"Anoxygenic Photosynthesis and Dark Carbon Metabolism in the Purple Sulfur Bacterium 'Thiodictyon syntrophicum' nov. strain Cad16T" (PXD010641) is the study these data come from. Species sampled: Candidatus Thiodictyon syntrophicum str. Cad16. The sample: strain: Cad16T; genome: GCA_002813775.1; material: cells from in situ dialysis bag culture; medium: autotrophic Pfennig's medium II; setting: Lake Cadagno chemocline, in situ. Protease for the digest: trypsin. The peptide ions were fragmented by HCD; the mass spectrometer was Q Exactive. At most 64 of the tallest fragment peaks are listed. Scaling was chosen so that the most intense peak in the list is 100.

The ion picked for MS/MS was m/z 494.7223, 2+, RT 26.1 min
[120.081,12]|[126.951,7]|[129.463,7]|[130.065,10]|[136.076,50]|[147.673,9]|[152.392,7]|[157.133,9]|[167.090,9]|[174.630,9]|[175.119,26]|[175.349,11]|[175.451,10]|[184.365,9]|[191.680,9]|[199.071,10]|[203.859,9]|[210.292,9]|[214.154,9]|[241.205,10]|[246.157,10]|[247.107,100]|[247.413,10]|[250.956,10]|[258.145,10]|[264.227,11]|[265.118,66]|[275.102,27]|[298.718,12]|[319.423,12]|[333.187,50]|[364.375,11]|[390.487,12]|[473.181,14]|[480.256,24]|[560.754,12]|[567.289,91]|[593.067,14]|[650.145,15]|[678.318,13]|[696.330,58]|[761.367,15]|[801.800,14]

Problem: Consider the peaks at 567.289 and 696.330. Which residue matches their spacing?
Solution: Observed difference: 129.041. Matching residue: glutamate (E). Residue mass: 129.043.

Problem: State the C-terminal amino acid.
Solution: That is arginine (R).

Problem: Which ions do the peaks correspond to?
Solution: 175.119 [y1], 246.157 [y2], 333.187 [y3], 480.256 [y4], 567.289 [y5], 696.330 [y6], 678.318 [y6-18], 275.102 [b2-18], 265.118 [a2], 120.081 [imm. F], 136.076 [imm. Y]

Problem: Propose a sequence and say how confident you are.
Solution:
1) EYESFSAR (almost certain, 99%)

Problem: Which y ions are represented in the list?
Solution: y1, y2, y3, y4, y5 and y6.

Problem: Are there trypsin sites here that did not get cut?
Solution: None.